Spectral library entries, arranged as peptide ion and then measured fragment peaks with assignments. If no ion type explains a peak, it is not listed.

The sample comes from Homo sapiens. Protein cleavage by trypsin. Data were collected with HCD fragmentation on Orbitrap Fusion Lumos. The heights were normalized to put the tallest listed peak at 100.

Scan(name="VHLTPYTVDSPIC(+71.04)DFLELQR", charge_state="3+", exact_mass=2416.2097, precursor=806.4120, ions=[(175.119, 20, "y1"), (183.149, 25, "int PI-28"), (201.123, 9, "int TV"), (211.144, 16, "int PI"), (237.134, 17, "b2"), (242.150, 22, "int LQ"), (303.178, 10, "y2"), (350.220, 13, "b3"), (416.263, 18, "y3"), (451.268, 25, "b4"), (545.304, 28, "y4"), (557.279, 7, "b10^2"), (652.838, 26, "y10^2"), (658.389, 23, "y5"), (711.384, 15, "b6"), (794.421, 22, "b7-18"), (812.431, 16, "b7"), (911.494, 13, "b8"), (920.484, 46, "y7"), (1026.525, 18, "b9"), (1094.531, 100, "y8"), (1113.558, 32, "b10"), (1207.617, 23, "y9"), (1304.666, 38, "y10"), (1323.692, 16, "b12"), (1391.698, 10, "y11"), (1506.724, 12, "y12")])
Assignment confidence: strong

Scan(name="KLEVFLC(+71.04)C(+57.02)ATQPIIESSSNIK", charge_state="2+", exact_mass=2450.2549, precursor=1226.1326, ions=[(183.150, 6, "int PI-28"), (211.144, 10, "int PI"), (260.197, 10, "y2"), (342.201, 8, "int LEV"), (353.218, 8, "b3-18"), (371.230, 15, "b3"), (374.240, 7, "y3"), (376.190, 10, "int EVF"), (442.304, 14, "a4"), (453.273, 8, "b4-17"), (461.273, 14, "y4"), (470.299, 21, "b4"), (489.274, 6, "int LEVF"), (548.304, 17, "y5"), (589.375, 13, "a5"), (617.366, 21, "b5"), (635.337, 26, "y6"), (702.456, 12, "a6"), (730.452, 31, "b6"), (764.379, 37, "y7"), (877.465, 33, "y8"), (904.488, 12, "b7"), (1064.529, 11, "b8"), (1070.572, 8, "y10-17"), (1087.599, 100, "y10"), (1135.567, 17, "b9"), (1198.637, 11, "y11-17"), (1215.650, 11, "y11"), (1217.623, 18, "precursor-17^2"), (1218.607, 12, "b10-18"), (1236.609, 16, "b10"), (1316.705, 30, "y12"), (1317.704, 30, "y12+i"), (1346.657, 7, "b11-18"), (1347.655, 12, "b11-17"), (1364.668, 49, "b11"), (1387.740, 23, "y13"), (1547.772, 12, "y14"), (1574.797, 10, "b13"), (1575.810, 13, "b13+i"), (1721.825, 36, "y15"), (1722.818, 61, "y15+i"), (1834.908, 18, "y16"), (1981.980, 16, "y17"), (1982.968, 27, "y17+i")])
Assignment confidence: strong